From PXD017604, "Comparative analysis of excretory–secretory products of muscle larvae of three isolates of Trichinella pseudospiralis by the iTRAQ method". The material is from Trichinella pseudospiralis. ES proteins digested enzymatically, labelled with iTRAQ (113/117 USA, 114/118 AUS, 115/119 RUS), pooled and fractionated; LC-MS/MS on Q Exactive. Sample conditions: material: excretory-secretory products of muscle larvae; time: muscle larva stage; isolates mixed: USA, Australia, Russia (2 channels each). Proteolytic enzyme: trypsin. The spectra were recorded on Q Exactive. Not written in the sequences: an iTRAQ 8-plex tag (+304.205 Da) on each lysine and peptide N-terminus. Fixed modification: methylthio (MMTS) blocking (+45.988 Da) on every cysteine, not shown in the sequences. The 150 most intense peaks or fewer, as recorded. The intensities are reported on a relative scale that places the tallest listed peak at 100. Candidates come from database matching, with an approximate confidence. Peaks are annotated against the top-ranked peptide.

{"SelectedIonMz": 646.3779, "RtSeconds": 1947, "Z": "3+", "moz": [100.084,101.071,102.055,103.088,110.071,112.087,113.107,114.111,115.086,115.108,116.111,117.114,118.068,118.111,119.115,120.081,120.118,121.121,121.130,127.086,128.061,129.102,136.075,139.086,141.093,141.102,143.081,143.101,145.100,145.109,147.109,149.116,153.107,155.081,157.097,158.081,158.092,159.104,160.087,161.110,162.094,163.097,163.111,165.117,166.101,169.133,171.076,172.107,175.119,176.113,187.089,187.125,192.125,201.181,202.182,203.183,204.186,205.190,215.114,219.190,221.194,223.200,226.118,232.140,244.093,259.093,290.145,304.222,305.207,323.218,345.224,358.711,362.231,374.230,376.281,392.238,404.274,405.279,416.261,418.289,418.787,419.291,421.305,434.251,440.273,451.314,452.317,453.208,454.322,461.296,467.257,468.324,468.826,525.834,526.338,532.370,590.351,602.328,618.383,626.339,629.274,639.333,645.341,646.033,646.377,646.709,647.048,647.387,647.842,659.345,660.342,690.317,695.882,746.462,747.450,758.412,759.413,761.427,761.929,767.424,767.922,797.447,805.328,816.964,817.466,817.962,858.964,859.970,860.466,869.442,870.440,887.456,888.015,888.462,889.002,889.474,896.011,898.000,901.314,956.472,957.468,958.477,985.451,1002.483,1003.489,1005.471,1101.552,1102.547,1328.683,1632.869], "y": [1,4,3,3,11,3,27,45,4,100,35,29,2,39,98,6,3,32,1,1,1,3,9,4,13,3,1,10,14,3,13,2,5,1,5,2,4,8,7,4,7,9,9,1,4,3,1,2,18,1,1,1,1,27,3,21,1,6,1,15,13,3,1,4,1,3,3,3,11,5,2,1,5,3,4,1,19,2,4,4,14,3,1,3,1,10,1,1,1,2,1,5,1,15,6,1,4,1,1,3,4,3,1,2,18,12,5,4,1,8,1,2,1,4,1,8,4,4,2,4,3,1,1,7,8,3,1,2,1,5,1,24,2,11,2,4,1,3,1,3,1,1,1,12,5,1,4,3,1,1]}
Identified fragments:
| m/z | ion |
|---|---|
| 102.055 | immonium E |
| 112.087 | immonium R-NH3 |
| 113.107 | tag reporter |
| 114.111 | tag reporter |
| 115.108 | tag reporter |
| 116.111 | tag reporter |
| 117.114 | tag reporter |
| 118.111 | tag reporter |
| 119.115 | tag reporter |
| 120.118 | tag reporter |
| 121.121 | tag reporter |
| 158.092 | y1-NH3 |
| 175.119 | y1 |
| 215.114 | y2-NH3 |
| 232.140 | y2 |
| 244.093 | internal GGE |
| 345.224 | y3 |
| 376.281 | a1 |
| 404.274 | b1 |
| 405.279 | b1 13C |
| 416.261 | y4 |
| 468.324 | b3++ |
| 468.826 | b3++ 13C |
| 525.834 | b4++ |
| 526.338 | b4++ 13C |
| 602.328 | y6 |
| 646.377 | parent+++ |
| 646.709 | parent+++ 13C |
| 647.048 | parent+++ 13C2 |
| 647.387 | parent+++ 13C3 |
| 659.345 | y7 |
| 660.342 | y7 13C |
| 758.412 | y8 |
| 759.413 | y8 13C |
| 767.424 | y12++ |
| 767.922 | y12++ 13C |
| 869.442 | y9-H2O |
| 870.440 | y9-H2O 13C |
| 887.456 | y9 |
| 888.462 | y9 13C |
| 985.451 | y10-NH3 |
| 1002.483 | y10 |
| 1003.489 | y10 13C |
| 1101.552 | y11 |
| 1102.547 | y11 13C |
Peptide: VKVDEVGGEALGR (99%)
Modifications: only the fixed ones; Chemical formula: C70[13C]14H145N23[15N]2O26; Mass error: -4.3 ppm; Explained intensity: 60%; Cleavages seen: 11 of 12